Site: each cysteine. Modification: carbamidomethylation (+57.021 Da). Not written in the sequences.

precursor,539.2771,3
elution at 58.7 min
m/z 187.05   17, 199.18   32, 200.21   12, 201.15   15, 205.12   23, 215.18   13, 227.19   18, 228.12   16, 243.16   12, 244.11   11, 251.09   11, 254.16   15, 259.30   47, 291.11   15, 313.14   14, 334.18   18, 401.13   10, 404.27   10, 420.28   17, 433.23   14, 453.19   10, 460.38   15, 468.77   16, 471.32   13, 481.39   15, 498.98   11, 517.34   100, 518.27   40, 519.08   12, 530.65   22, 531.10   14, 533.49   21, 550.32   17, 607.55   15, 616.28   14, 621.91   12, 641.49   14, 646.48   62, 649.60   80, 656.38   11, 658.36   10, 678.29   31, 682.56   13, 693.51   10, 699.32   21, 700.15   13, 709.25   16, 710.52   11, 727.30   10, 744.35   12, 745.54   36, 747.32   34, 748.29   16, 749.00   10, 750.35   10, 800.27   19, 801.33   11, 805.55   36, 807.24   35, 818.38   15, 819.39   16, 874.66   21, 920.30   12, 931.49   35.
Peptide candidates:
  LLEDVEVATEPTGSR (99%)
Mass error: -0.4 ppm
Explained intensity: 44%
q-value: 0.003
Source protein: Immunoglobulin-binding protein 1 (Igbp1, Q61249)
Position in protein: 23-37
Species: Mus musculus
Peak annotations:
m/z 187.05   17 ?, 199.18   32 a2, 200.21   12 ?, 201.15   15 ?, 205.12   23 ?, 215.18   13 ?, 227.19   18 b2, 228.12   16 ?, 243.16   12 ?, 244.11   11 ?, 251.09   11 ?, 254.16   15 ?, 259.30   47 y5^2, 291.11   15 ?, 313.14   14 ?, 334.18   18 ?, 401.13   10 ?, 404.27   10 ?, 420.28   17 y4, 433.23   14 ?, 453.19   10 b4-H2O, 460.38   15 ?, 468.77   16 ?, 471.32   13 b4, 481.39   15 ?, 498.98   11 ?, 517.34   100 y5, 518.27   40 y5+i, 519.08   12 ?, 530.65   22 ?, 531.10   14 ?, 533.49   21 p-H2O^3, 550.32   17 b10^2, 607.55   15 ?, 616.28   14 ?, 621.91   12 ?, 641.49   14 ?, 646.48   62 y6, 649.60   80 b12^2, 656.38   11 ?, 658.36   10 ?, 678.29   31 b13^2, 682.56   13 ?, 693.51   10 ?, 699.32   21 b6, 700.15   13 ?, 709.25   16 ?, 710.52   11 ?, 727.30   10 ?, 744.35   12 ?, 745.54   36 ?, 747.32   34 y7, 748.29   16 y7+i, 749.00   10 ?, 750.35   10 ?, 800.27   19 ?, 801.33   11 ?, 805.55   36 ?, 807.24   35 ?, 818.38   15 y8, 819.39   16 ?, 874.66   21 ?, 920.30   12 ?, 931.49   35 ?.

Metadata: The sample was obtained from Mus musculus. Conditions of this sample: material: oncogene-expressing (E1A, HRas G12V) mouse embryonic fibroblasts; genotype: control shRNA (Renilla); medium: DMEM with 10% FBS. Digestion of the proteins employed trypsin. Instrument = Orbitrap Eclipse; fragmentation = HCD. Fragment masses are of low resolution, good to about 0.5 m/z.